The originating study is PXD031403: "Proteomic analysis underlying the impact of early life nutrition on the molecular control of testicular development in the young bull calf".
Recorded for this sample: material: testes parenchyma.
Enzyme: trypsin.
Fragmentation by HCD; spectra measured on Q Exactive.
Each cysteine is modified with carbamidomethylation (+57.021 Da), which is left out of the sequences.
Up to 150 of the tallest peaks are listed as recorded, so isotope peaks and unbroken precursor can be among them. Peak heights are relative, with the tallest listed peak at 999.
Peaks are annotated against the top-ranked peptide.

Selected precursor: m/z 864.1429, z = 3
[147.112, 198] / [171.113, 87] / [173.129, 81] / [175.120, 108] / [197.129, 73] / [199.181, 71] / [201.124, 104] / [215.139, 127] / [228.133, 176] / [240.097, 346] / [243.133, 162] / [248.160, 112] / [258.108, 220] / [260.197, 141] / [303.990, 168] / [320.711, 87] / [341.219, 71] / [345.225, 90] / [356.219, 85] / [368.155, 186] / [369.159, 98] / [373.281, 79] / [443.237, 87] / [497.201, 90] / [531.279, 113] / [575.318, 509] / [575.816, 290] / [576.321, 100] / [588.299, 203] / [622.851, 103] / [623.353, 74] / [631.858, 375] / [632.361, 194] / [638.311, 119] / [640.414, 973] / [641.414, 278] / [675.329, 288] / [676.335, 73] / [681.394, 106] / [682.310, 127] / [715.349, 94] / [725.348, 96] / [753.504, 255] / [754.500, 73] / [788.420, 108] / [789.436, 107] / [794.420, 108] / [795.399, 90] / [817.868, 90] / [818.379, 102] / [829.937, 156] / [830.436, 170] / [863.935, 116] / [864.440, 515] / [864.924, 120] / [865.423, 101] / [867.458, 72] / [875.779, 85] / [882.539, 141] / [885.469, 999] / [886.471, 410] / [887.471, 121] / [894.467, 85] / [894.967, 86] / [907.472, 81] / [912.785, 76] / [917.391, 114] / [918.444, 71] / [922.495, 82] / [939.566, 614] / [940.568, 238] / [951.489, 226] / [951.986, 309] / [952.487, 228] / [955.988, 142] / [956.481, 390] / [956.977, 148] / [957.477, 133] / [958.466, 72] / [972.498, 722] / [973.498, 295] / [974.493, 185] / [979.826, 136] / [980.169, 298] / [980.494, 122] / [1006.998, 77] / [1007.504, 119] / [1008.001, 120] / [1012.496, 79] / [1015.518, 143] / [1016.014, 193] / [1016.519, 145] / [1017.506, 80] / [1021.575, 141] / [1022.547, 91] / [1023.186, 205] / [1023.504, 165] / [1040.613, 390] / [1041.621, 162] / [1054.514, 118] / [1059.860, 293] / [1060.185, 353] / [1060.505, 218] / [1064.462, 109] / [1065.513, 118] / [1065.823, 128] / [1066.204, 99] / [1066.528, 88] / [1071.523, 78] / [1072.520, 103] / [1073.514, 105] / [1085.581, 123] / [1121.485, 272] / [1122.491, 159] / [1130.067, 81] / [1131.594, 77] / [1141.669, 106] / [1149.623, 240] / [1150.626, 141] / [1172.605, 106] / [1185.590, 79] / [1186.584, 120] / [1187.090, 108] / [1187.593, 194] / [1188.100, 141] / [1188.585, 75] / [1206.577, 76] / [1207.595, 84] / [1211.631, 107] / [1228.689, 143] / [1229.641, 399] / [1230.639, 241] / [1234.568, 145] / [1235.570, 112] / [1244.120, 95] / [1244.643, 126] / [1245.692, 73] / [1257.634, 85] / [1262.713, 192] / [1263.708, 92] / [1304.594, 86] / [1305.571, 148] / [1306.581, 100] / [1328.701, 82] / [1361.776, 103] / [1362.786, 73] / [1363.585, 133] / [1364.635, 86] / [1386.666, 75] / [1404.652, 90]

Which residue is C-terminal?
Lysine [K].

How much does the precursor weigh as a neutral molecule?
First m/z − 1.00728, then × 3: 2589.407 Da.

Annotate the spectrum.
{"147.112": "y1", "215.139": "a2", "243.133": "b2", "248.160": "y2", "341.219": "internal VQL", "356.219": "b3", "443.237": "y9 2+", "531.279": "y5", "575.318": "b10 2+", "575.816": "b10 2+ isotope", "576.321": "b10 2+ 2nd isotope", "588.299": "y6", "622.851": "b11-H2O 2+", "623.353": "b11-H2O 2+ isotope", "631.858": "b11 2+", "632.361": "b11 2+ isotope", "675.329": "y7", "676.335": "y7 isotope", "681.394": "b12 2+", "788.420": "y8", "867.458": "y9-H2O", "885.469": "y9", "886.471": "y9 isotope", "887.471": "y9 2nd isotope", "922.495": "b8", "972.498": "y10", "973.498": "y10 isotope", "974.493": "y10 2nd isotope", "1021.575": "b9", "1085.581": "y11", "1149.623": "b10", "1150.626": "b10 isotope", "1172.605": "y12", "1211.631": "y13-H2O", "1229.641": "y13", "1230.639": "y13 isotope", "1245.692": "b11-NH3", "1262.713": "b11", "1263.708": "b11 isotope", "1328.701": "y14", "1361.776": "b12", "1362.786": "b12 isotope"}

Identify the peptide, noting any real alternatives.
ELLLSQHTVQLVGSLSPLSGPADTK (firm, 98%)
Looks chimeric with: TFSHELSDFGLESTTGEIPVVAVR (3+, m/z 864.44): y1 175.120, y3 345.225, y6 640.414, y8 882.539, y9 939.566, y10 1040.613, b9 1064.462, b10 1121.485, y12 1228.689, b11 1234.568